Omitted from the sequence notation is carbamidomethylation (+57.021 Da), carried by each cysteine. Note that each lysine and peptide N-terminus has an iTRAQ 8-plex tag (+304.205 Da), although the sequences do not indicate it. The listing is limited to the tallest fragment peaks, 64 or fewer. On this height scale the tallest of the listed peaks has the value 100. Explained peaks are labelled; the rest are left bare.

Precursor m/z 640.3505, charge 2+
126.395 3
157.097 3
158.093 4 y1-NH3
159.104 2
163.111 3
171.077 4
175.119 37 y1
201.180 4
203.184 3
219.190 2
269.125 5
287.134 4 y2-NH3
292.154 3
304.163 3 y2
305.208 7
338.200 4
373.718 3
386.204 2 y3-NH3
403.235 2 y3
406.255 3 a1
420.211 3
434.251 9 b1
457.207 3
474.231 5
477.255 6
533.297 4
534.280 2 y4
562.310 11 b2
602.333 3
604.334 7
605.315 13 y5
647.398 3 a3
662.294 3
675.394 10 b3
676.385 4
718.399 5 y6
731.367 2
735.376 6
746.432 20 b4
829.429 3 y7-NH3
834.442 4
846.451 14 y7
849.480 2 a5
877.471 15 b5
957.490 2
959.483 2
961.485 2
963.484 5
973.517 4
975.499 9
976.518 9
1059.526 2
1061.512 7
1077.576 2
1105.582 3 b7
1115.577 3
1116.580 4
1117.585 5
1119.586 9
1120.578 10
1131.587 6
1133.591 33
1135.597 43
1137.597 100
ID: EQLAMVER 99%
Modified residues: only the fixed ones
Share of listed intensity explained: 32%
Bonds covered: 7 of 7
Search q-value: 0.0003
Neutral mass: 1278.686 Da
Order taken from the database: none

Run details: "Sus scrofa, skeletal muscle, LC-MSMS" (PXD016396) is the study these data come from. Sample: Sus scrofa domesticus. Sample details: run type: fraction series; strain: Duroc x Landrace x Large White crossbred; material: longissimus dorsi skeletal muscle; multiplexed diets: control (1.31% lysine), lysine deficiency (0.83% lysine), lysine rescue, pooled reference; fraction: 8. Protease: trypsin. Measured on Orbitrap Fusion (HCD).